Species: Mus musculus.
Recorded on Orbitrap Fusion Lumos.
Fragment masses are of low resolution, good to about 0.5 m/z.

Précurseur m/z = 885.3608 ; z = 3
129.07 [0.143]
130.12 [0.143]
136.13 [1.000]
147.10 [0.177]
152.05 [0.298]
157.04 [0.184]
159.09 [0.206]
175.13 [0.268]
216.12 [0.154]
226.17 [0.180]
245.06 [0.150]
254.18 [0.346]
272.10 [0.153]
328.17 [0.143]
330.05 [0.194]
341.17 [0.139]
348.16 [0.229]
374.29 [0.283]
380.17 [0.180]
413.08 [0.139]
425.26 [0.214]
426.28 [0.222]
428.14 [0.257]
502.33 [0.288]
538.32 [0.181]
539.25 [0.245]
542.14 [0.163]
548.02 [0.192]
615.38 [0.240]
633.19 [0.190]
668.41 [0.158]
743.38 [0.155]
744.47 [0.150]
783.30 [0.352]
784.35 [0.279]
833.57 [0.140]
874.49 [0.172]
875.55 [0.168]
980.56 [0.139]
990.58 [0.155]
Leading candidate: RPSPDDDLT(ph)DEDNDDMQLQAQR, 0.98
Error: +0.2 ppm
Matched intensity: 38%
From protein: E3 ubiquitin-protein ligase NEDD4 (Nedd4, P46935)
Measured neutral mass: 2653.061 Da
Residues whose order the peaks leave open: R1-P2, P4-D6, L8-T9, D10-D14, A20-Q21
Identified fragments:
129.07,a(1)+
175.13,y(1)+
226.17,a(2)+
254.18,b(2)+
341.17,b(3)+
374.29,y(3)+
502.33,y(4)+
539.25,b(9)++
548.02,b(10)-H3PO4++
615.38,y(5)+
668.41,b(6)+
743.38,y(6)+
783.30,b(7)+
833.57,b(14)++
874.49,y(7)+